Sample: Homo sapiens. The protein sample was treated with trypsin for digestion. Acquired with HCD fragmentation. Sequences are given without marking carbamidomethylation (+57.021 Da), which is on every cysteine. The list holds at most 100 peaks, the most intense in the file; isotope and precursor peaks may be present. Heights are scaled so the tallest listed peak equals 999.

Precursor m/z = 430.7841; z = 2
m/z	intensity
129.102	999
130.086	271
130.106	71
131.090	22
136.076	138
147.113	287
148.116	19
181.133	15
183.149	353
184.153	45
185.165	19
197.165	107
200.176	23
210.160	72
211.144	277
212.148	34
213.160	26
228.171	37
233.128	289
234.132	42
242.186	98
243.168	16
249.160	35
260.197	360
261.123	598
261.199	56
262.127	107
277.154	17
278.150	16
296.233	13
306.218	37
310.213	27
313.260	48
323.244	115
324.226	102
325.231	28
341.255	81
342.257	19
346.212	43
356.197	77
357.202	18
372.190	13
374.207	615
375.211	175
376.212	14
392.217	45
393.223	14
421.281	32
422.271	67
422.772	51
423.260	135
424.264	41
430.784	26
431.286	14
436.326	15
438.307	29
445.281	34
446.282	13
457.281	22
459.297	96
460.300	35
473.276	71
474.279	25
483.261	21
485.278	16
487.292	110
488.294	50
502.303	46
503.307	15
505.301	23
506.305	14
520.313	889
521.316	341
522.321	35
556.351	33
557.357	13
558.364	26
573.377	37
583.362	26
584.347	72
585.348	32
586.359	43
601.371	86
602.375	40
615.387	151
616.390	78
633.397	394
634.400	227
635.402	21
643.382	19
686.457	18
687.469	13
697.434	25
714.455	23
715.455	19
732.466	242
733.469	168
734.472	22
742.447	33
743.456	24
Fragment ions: 147.113 is y1; 260.197 is y2; 423.260 is y3; 520.313 is y4; 633.397 is y5; 732.466 is y6; 228.171 is b2; 341.255 is b3; 438.307 is b4; 601.371 is b5; 714.455 is b6; 129.102 is y1-H2O; 130.086 is y1-NH3; 242.186 is y2-H2O; 243.168 is y2-NH3; 502.303 is y4-H2O; 210.160 is b2-H2O; 211.144 is b2-NH3; 323.244 is b3-H2O; 324.226 is b3-NH3; 421.281 is b4-NH3; 583.362 is b5-H2O; 584.347 is b5-NH3; 697.434 is b6-NH3; 200.176 is a2; 313.260 is a3; 573.377 is a5; 686.457 is a6; 422.271 is precursor-NH3++; 430.784 is precursor++; 185.165 is int. VL-CO; 213.160 is int. VL; 233.128 is int. PY-CO; 249.160 is int. YL-CO; 261.123 is int. PY; 277.154 is int. YL; 310.213 is int. VLP; 374.207 is int. LPY; 473.276 is int. VLPY; 487.292 is int. LPYL; 136.076 is immonium Y; 130.106 is y1-H2O isotope; 131.090 is y1-NH3 isotope; 148.116 is y1 isotope; 212.148 is b2-NH3 isotope; 234.132 is int. PY-CO isotope; 261.199 is y2 isotope; 262.127 is int. PY isotope; 325.231 is b3-NH3 isotope; 342.257 is b3 isotope; 375.211 is int. LPY isotope; 376.212 is int. LPY 2nd isotope; 422.772 is precursor-NH3++ isotope; 424.264 is y3 isotope; 431.286 is precursor++ isotope; 474.279 is int. VLPY isotope; 488.294 is int. LPYL isotope; 503.307 is y4-H2O isotope; 521.316 is y4 isotope; 522.321 is y4 2nd isotope; 585.348 is b5-NH3 isotope; 602.375 is b5 isotope; 634.400 is y5 isotope; 635.402 is y5 2nd isotope; 715.455 is b6 isotope; 733.469 is y6 isotope; 734.472 is y6 2nd isotope
Rank 1: KVLPYLK
Estimated probability: 0.99
Modified residues: none
Elemental formula: C43H73N9O9
Calculated mass: 859.5531 Da
Precursor error: +0.6 ppm
Share of listed intensity explained: 85%
Cleavages seen: 6 of 6
Residues the ladder does not order: none